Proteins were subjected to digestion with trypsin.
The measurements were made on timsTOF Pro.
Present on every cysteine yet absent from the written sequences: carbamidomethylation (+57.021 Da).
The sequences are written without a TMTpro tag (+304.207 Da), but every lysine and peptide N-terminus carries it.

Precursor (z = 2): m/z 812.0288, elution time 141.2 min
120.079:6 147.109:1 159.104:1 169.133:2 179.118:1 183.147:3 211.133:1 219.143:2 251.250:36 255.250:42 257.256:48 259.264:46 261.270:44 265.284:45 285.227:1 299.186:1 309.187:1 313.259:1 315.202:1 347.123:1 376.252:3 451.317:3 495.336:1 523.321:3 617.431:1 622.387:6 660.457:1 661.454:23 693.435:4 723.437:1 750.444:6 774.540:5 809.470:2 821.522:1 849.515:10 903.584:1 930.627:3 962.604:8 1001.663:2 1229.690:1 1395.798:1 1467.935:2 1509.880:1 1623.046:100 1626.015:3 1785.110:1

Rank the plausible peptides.
AFVAGVLPLK (confidence 0.99)

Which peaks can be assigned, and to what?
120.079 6 F immonium
147.109 1 unassigned
159.104 1 unassigned
169.133 2 unassigned
179.118 1 unassigned
183.147 3 unassigned
211.133 1 unassigned
219.143 2 unassigned
251.250 36 unassigned
255.250 42 unassigned
257.256 48 unassigned
259.264 46 unassigned
261.270 44 unassigned
265.284 45 unassigned
285.227 1 unassigned
299.186 1 unassigned
309.187 1 unassigned
313.259 1 unassigned
315.202 1 unassigned
347.123 1 unassigned
376.252 3 b1+
451.317 3 y1+
495.336 1 unassigned
523.321 3 b2+
617.431 1 unassigned
622.387 6 b3+
660.457 1 unassigned
661.454 23 y3+
693.435 4 b4+
723.437 1 unassigned
750.444 6 b5+
774.540 5 y4+
809.470 2 unassigned
821.522 1 a6+
849.515 10 b6+
903.584 1 unassigned
930.627 3 y6+
962.604 8 b7+
1001.663 2 y7+
1229.690 1 unassigned
1395.798 1 unassigned
1467.935 2 unassigned
1509.880 1 unassigned
1623.046 100 precursor+
1626.015 3 unassigned
1785.110 1 unassigned